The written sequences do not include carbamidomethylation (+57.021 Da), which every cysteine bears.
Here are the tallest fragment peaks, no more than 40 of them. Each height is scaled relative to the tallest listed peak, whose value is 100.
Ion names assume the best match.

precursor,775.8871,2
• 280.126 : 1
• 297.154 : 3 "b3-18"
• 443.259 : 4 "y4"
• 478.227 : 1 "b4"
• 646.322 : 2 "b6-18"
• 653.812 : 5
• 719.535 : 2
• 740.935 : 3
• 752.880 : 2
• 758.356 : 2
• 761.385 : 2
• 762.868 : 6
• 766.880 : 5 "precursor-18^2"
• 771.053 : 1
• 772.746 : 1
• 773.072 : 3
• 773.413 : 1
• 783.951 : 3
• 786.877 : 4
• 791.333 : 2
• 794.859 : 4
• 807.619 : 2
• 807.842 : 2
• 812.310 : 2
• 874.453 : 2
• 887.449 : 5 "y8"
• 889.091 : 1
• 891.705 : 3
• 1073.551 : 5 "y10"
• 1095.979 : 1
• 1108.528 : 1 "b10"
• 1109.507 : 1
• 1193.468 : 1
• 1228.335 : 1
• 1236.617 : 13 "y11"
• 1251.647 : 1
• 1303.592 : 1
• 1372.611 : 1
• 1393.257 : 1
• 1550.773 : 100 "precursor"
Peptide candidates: {"NTVYSVIEDSPAQK": "strong"}
Modifications: none
Molecular formula: C67H107N17O25
Precursor error: -1.8 ppm
Share of listed intensity explained: 69%
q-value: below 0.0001
Source protein: Aminopeptidase specific for acidic amino acids (CPM_0400, A0A1N5T150)
Position in protein: 480-493
Order taken from the database: N1-V3, S5-V6, I7-S10, P11-K14

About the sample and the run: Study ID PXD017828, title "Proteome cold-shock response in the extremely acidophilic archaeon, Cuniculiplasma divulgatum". The specimen is from Cuniculiplasma divulgatum. Cells bead-beaten in ammonium bicarbonate with protease inhibitors; RapiGest denaturation, DTT/iodoacetamide, overnight trypsin digestion; glycophosphorylase B standard spiked; nanoACQUITY UPLC with SYNAPT G2-Si label-free quantification. Sample details: strain: S5 (JCM 30642T); material: cells; medium: modified DSMZ medium 88. The peptides result from digestion with trypsin.